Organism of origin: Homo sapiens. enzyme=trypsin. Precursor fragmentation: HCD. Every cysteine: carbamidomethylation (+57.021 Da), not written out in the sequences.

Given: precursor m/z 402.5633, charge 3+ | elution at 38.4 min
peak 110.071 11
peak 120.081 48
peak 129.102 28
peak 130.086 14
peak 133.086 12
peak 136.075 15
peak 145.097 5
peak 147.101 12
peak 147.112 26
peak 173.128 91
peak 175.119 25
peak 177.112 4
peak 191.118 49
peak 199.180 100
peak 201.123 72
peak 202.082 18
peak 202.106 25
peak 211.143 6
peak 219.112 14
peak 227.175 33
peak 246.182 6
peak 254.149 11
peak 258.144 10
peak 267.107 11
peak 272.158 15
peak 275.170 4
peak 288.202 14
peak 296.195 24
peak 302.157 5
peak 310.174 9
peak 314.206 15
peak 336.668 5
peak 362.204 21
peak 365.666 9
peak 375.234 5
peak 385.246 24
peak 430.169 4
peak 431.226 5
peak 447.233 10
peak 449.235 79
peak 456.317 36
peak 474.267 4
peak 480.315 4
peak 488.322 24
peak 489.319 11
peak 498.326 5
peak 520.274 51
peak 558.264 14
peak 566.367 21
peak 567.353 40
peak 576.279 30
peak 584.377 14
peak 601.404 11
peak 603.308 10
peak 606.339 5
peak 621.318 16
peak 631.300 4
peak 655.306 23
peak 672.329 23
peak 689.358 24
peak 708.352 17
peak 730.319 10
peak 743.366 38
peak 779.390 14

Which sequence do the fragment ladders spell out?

The precursor at m/z 402.5633, charge 3+, has a neutral mass of 1204.668 Da.

y ladder from the C-terminus, baseline water + proton = 19.018:
y1 147.112: +128.094 = K
y2 275.170: +128.058 = Q
y3 362.204: +87.034 = S
y4 449.235: +87.031 = S
y5 520.274: +71.039 = A
y6 621.318: +101.044 = T
y7 708.352: +87.034 = S
y8 779.390: +71.038 = A
MH+ minus the last y ion: 426.29 = a stretch that the mass alone does not identify

The b ladder begins at 1.007 (a proton) and is read from the N-terminus:
b2 227.175: +226.168 = tentatively L/I + L/I
b3 314.206: +87.031 = S
b5 498.326: +184.120 = a gap consistent with A + L/I

The complement of y 779.390 lies 113.09 from b 314.206: L/I

These steps get as far as <226.168>SLASTASSQK, leaving the gaps open. L is written for L/I.

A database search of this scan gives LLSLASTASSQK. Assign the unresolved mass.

Gap 226.168 -> LL (226.168)
The whole peptide comes to 1204.666 Da, against 1204.668 measured.

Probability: 99%
Annotation: 199.18 [a2+]; 449.24 [y4+]; 520.27 [y5+]; 567.35 [b6-H2O+]; 227.18 [b2+]; 129.10 [y1-H2O+]; 147.11 [y1+]; 296.20 [b3-H2O+]; 385.25 [int(LSLA)]; 362.20 [y3+]; 708.35 [y7+]; 621.32 [y6+]; 272.16 [int(SLA)]; 314.21 [b3+]; 130.09 [y1-NH3+]; 779.39 [y8+]; 254.15 [int(SLA-H2O)]; 603.31 [y6-H2O+]; 258.14 [y2-NH3+]; 302.16 [y6-H2O++]; 498.33 [b5+]; 431.23 [y4-H2O+]; 480.32 [b5-H2O+]; 275.17 [y2+]